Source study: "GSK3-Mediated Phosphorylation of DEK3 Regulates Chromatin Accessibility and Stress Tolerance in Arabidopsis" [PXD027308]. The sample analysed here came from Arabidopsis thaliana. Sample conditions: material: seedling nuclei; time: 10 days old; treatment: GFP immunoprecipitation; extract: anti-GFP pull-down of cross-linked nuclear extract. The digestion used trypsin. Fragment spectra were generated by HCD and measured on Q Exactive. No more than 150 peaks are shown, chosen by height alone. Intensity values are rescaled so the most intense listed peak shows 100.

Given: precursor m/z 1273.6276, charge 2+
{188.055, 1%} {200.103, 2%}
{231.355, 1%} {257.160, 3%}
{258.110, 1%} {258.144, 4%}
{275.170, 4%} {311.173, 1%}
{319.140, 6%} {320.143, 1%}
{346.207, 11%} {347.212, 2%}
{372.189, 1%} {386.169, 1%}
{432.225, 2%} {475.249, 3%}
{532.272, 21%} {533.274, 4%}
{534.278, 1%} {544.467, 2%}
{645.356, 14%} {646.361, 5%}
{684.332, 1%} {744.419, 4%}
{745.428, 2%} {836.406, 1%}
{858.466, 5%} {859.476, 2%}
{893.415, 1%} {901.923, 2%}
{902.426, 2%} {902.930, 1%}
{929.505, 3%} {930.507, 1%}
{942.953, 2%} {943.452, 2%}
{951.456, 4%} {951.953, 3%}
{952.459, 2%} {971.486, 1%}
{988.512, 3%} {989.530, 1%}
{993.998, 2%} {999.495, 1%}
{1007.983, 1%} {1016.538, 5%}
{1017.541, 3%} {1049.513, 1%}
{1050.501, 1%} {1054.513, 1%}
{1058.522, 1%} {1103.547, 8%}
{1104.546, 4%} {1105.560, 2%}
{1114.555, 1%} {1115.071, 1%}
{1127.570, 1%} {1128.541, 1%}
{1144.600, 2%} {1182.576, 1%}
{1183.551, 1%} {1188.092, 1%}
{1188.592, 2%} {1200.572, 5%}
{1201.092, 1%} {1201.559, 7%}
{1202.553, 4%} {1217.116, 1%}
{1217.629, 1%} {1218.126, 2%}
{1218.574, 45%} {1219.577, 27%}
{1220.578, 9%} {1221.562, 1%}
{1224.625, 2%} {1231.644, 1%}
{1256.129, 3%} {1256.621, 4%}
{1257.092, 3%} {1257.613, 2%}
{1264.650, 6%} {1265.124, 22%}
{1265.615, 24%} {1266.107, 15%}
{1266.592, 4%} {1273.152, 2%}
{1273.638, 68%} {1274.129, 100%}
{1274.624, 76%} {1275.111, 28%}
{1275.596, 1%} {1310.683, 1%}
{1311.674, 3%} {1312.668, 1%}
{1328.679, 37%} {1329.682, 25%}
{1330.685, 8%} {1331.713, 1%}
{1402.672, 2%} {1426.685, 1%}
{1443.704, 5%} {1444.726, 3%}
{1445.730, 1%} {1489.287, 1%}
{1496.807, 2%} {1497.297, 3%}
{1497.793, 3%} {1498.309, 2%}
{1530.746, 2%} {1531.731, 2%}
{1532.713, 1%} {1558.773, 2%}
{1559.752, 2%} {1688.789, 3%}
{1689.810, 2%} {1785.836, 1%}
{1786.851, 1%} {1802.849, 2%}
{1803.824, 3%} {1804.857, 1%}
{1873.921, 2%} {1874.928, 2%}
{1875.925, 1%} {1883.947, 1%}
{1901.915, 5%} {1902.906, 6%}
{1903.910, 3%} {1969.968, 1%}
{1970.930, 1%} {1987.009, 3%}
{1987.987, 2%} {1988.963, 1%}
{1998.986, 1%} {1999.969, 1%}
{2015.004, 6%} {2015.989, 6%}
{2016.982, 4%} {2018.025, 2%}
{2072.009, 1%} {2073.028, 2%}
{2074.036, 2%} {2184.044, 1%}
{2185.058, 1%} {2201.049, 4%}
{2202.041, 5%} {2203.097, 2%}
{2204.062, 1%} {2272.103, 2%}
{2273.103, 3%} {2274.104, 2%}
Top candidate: unassigned